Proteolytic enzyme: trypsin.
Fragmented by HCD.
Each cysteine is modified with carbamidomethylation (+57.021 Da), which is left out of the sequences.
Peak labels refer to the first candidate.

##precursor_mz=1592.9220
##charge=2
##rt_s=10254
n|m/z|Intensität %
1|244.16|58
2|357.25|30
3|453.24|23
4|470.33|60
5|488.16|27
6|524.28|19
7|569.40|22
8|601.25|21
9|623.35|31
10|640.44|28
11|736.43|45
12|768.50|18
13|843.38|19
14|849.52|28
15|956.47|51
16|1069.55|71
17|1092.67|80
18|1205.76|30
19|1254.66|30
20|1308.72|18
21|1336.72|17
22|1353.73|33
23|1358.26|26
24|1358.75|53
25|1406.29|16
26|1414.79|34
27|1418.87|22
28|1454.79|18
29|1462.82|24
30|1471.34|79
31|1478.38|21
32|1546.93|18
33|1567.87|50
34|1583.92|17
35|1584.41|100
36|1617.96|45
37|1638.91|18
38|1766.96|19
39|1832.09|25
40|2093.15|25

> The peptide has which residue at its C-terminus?
K, that is, lysine.

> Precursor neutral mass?
By the relation M = (m/z − 1.00728) × 2, M is 3183.829 Da.

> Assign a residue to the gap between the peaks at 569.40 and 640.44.
A gap of 71.04 fits alanine (A), residue mass 71.04.

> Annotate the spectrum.
- y_2, 244.16
- y_3, 357.25
- int PNIQ, 453.24
- y_4, 470.33
- b_4, 488.16
- int PNIQA, 524.28
- y_5, 569.40
- b_5, 601.25
- int PNIQAV, 623.35
- y_6, 640.44
- y_7, 768.50
- b_7, 843.38
- b_8, 956.47
- b_9, 1069.55
- y_10, 1092.67
- y_11, 1205.76
- b_11, 1254.66
- b_25^2+, 1308.72
- b_12, 1353.73
- b_26^2+, 1358.26
- b_26^2+ iso1, 1358.75
- b_27-NH3^2+, 1406.29
- b_27^2+, 1414.79
- y_14, 1418.87
- b_13, 1454.79
- b_28-NH3^2+, 1462.82
- b_28^2+, 1471.34
- y_28^2+, 1478.38
- y_15, 1546.93
- b_14, 1567.87
- precursor-H2O^2+, 1583.92
- precursor-NH3^2+, 1584.41
- y_16, 1617.96
- b_15, 1638.91
- b_16, 1766.96
- y_18, 1832.09
- b_20, 2093.15

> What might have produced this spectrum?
{"NDEELNKLLGKVTIAQGGVLPNIQAVLLPK": "99%"}